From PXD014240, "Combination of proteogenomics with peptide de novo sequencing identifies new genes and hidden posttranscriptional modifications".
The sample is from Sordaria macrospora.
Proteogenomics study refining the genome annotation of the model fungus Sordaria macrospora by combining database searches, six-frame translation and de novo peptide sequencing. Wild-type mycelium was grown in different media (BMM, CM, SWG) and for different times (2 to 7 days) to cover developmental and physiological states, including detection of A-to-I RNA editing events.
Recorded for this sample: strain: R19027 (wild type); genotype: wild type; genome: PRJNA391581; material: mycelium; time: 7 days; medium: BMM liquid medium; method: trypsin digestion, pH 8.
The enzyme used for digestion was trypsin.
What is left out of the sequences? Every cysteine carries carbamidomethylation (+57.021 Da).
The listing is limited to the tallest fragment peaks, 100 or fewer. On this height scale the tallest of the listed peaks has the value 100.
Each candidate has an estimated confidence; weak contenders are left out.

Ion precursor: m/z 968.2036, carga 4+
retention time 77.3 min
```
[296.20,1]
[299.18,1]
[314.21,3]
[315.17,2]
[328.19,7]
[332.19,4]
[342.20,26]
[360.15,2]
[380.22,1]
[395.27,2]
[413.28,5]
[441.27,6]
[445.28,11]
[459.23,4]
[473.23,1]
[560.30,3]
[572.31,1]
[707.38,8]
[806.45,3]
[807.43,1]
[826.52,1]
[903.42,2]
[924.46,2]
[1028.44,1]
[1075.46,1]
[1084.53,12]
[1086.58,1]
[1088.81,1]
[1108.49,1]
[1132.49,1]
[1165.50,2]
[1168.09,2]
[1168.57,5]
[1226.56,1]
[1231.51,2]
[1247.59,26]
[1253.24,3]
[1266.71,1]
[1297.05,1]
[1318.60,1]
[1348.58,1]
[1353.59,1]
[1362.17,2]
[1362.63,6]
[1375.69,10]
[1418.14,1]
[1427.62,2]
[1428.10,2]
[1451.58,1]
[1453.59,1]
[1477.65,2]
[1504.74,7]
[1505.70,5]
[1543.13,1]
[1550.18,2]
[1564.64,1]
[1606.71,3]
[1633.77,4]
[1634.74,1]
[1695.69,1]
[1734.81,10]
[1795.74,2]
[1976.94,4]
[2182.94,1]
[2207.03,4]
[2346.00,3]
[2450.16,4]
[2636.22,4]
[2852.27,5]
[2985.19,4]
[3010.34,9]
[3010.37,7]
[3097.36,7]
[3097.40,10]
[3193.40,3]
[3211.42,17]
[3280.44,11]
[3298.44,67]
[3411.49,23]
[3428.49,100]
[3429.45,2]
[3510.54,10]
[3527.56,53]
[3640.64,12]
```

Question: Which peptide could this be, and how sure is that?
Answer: IDIVMSNSGTESWDKTEEITEEKYDYVFDLNAK (0.99)

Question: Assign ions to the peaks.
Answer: 3298.44 -> y28, 342.20 -> b3, 1247.59 -> y10, 3411.49 -> y29-H2O, 3211.42 -> y27, 1084.53 -> y9, 3280.44 -> y28-H2O, 445.28 -> y4, 3097.40 -> y26, 1375.69 -> y11, 3510.54 -> y30-H2O, 1734.81 -> y14, 707.38 -> y6, 3010.37 -> y25, 328.19 -> internal-DIV, 1504.74 -> y12, 441.27 -> b4, 2852.27 -> y23, 413.28 -> a4, 1505.70 -> y25²⁺, 459.23 -> y11³⁺, 2450.16 -> y20, 1976.94 -> y16, 2636.22 -> y21, 2207.03 -> y18, 1633.77 -> y13, 332.19 -> y3, 3193.40 -> y27-H2O, 806.45 -> y7, 560.30 -> y5, 314.21 -> a3, 1362.17 -> y22²⁺, 360.15 -> internal-NSGT, 924.46 -> y15²⁺, 315.17 -> y3-NH3, 1318.60 -> y21²⁺, 572.31 -> b5, 1418.14 -> y23-NH3²⁺

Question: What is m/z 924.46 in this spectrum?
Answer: m/z 924.46 is y15²⁺: the last 15 residues (ITEEKYDYVFDLNAK), charge 2+.

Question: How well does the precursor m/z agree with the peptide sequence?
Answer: Computed m/z 968.2042, giving -0.6 ppm error.

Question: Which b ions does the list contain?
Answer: b3, b4 and b5.